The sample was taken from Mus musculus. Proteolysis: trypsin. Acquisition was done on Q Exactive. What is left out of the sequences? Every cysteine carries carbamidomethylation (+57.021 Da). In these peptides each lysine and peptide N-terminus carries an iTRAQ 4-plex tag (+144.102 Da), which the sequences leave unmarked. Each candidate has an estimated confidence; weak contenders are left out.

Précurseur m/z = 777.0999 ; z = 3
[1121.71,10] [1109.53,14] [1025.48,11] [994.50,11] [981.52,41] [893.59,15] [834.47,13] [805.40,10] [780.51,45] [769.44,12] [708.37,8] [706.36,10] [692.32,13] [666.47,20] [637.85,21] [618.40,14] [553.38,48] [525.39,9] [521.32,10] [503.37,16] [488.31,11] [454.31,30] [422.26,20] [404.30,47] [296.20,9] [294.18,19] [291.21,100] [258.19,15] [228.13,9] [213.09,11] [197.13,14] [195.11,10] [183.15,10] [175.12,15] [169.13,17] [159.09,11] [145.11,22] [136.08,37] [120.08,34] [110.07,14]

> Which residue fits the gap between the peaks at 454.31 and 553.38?
They sit 99.07 apart, and that matches valine (V) (residue mass 99.07).

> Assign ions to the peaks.
291.21  y1
404.30  y2
503.37  y3
618.40  y4
834.47  y6
994.50  y7
1109.53  y8
258.19  b1
454.31  b3
553.38  b4
666.47  b5
780.51  b7
893.59  b8
1121.71  b10
525.39  a4
169.13  PV-CO internal
197.13  PV internal
228.13  IGG internal
296.20  PVV internal
145.11  intact tag

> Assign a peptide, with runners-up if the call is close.
LPVVIGGLLDVDCSEDVIK, 99%

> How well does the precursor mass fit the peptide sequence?
theoretical_mz=777.1024; error=-3.2 ppm.

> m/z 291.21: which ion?
The identity of the m/z 291.21 peak is y1: the last residue (K), charge 1+.

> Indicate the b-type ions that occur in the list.
b1, b3, b4, b5, b7, b8 and b10.

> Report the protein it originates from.
Clathrin heavy chain 1 (Cltc, Q68FD5), residues 812 to 830; the same sequence is also encoded elsewhere (other genes: 1).